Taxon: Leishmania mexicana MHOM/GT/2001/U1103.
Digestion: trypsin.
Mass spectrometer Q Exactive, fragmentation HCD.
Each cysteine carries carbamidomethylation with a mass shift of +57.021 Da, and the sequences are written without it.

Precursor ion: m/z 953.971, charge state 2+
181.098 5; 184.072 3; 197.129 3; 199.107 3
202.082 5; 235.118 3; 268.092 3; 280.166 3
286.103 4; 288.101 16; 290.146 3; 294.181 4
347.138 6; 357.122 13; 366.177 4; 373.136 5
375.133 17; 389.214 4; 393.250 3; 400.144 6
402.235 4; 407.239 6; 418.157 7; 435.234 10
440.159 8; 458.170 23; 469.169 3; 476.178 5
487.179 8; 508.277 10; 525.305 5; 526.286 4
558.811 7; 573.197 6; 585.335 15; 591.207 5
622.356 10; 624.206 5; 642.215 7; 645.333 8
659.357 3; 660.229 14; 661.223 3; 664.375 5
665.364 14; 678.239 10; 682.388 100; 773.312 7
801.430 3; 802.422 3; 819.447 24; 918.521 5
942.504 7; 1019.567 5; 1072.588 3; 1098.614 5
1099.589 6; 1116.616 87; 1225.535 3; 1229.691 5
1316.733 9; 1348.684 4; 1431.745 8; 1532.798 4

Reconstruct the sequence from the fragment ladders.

The precursor, m/z 953.971 with charge state 2+, has neutral mass 1905.927 Da.

The y-ion series, read from the C-terminus, with a start of 19.018 (water plus a proton):
y2 290.146: +271.128 = perhaps D + R (order unknown)
y3 389.214: +99.068 = V
y5 585.335: +196.121 = perhaps P + V (order unknown)
y6 682.388: +97.053 = P
y7 819.447: +137.059 = H
y8 918.521: +99.074 = V
y9 1019.567: +101.046 = T
y10 1116.616: +97.049 = P
y11 1229.691: +113.075 = L/I
y12 1316.733: +87.042 = S
y13 1431.745: +115.012 = D
y14 1532.798: +101.053 = T
From the final y ion to the full peptide (MH+): 374.14 = a gap, left open

b ladder as read from the N-terminus, with a proton (1.007) as the base:
b? 288.101: +287.094 = a gap, left open
b? 375.133: +87.032 = S
b? 476.178: +101.045 = T
b? 591.207: +115.029 = D
b? 678.239: +87.032 = S

From these steps alone: [287.094]STDSLPTVHP[196.121]V[271.128]. Mass does not tell L from I, so L stands for either.

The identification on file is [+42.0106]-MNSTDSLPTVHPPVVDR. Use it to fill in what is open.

287.094 Da is [+42.0106]-MN, whose residues add up to 287.094.
196.121 Da is PV, whose residues add up to 196.121.
271.128 Da is DR, whose residues add up to 271.128.
Whole peptide: calculated 1905.925 Da, measured 1905.927.

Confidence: 99%
Peak labels: int. PT-H2O 181.098, int. NS-H2O 184.072, int. PV 197.129, int. PT 199.107, int. NS 202.082, int. HP 235.118, b2 288.101, y2 290.146, int. PPV 294.181, a3 347.138, b3-H2O 357.122, b3 375.133, y3 389.214, int. PPVV 393.250, int. NSTD 418.157, int. PTVH 435.234, b4-H2O 458.170, b4 476.178, int. PPVVD 508.277, y10^2 558.811, b5-H2O 573.197, y5 585.335, b5 591.207, b6-H2O 660.229, y6-H2O 664.375, y6-NH3 665.364, b6 678.239, y6 682.388, b7-H2O 773.312, y7-H2O 801.430, y7-NH3 802.422, y7 819.447, y8 918.521, y9 1019.567, y10-H2O 1098.614, y10-NH3 1099.589, y10 1116.616, y11 1229.691, y12 1316.733, y13 1431.745, y14 1532.798